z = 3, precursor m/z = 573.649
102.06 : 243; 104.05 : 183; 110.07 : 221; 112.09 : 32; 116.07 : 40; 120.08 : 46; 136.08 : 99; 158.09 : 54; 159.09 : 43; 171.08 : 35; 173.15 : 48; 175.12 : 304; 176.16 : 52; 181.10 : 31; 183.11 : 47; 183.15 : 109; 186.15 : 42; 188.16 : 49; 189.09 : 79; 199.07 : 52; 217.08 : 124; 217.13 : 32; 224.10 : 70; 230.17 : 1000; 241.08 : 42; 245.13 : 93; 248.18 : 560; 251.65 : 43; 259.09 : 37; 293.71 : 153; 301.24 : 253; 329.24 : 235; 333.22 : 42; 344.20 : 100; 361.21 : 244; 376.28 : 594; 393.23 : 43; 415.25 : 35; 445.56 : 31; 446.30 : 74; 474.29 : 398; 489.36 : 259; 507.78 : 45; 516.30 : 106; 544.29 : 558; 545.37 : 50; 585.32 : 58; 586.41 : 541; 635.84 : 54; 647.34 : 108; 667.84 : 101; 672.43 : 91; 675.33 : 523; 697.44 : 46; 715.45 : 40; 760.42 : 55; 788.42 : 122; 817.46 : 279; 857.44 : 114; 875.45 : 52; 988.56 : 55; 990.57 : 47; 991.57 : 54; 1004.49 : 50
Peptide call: (tmt)-GAGEMLSEEPLK(tmt) - 99%
PTMs: a TMT 6/10/11-plex tag on the N-terminus and a TMT 6/10/11-plex tag on K12 | Calculated mass: 1717.9326 Da | Intensity explained: 51% | Bond coverage: 9 of 11 | Residues the ladder does not order: G1-G3
Assignments: {"y1": 376.28, "y2": 489.36, "y3": 586.41, "y3++": 293.71, "y4": 715.45, "b3": 415.25, "b4": 544.29, "b5": 675.33, "b6": 788.42, "b7": 875.45, "b8": 1004.49, "y4-H2O": 697.44, "b7-H2O": 857.44, "a4": 516.30, "a5": 647.34, "a6": 760.42, "imm. E": 102.06, "imm. M": 104.05, "intact tag": 230.17}

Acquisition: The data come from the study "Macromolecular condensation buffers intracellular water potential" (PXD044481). The sample material stems from Mus musculus. The sample: material: primary lung fibroblasts; tmt channels: control, hypoosmotic, hyperosmotic, low temperature, high temperature (duplicates) mixed in one run. The enzyme used for digestion was trypsin. Tandem mass spectra were obtained on Q Exactive by means of HCD fragmentation.